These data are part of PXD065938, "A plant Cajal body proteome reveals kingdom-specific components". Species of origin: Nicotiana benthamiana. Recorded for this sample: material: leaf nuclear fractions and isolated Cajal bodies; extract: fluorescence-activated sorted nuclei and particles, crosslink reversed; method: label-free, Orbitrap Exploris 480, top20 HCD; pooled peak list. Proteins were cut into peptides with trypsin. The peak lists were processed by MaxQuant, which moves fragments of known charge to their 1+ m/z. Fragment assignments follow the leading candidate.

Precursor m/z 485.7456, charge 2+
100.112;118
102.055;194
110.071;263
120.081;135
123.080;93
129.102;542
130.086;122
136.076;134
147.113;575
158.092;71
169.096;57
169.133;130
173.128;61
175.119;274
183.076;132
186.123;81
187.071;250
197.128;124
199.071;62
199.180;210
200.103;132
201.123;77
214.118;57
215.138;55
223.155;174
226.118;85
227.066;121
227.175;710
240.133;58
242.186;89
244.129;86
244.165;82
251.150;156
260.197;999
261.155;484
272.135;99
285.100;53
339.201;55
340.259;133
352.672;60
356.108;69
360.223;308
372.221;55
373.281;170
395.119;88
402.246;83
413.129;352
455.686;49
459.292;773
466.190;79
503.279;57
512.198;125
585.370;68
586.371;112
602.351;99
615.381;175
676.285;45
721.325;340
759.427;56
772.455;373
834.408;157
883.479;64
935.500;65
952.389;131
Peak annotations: 102.055 is imm(E) | 129.102 is y1-H2O | 130.086 is y1-NH3 | 147.113 is y1 | 199.071 is a2 | 227.066 is b2 | 244.129 is y2-NH3 | 261.155 is y2 | 356.108 is b3 | 360.223 is y3 | 395.119 is b4-H2O | 413.129 is b4 | 459.292 is y4 | 512.198 is b5 | 615.381 is y6
First choice: [-17.0265]-QDEGVVVNK, probability 99%
PTMs: cyclisation to pyroglutamate on the N-terminus
Theoretical neutral mass: 969.4767 Da
Precursor mass error: -0.1 ppm
Intensity explained: 36%
Precursor neutral mass: 969.477 Da
Stretches of unproven order: Q1-D2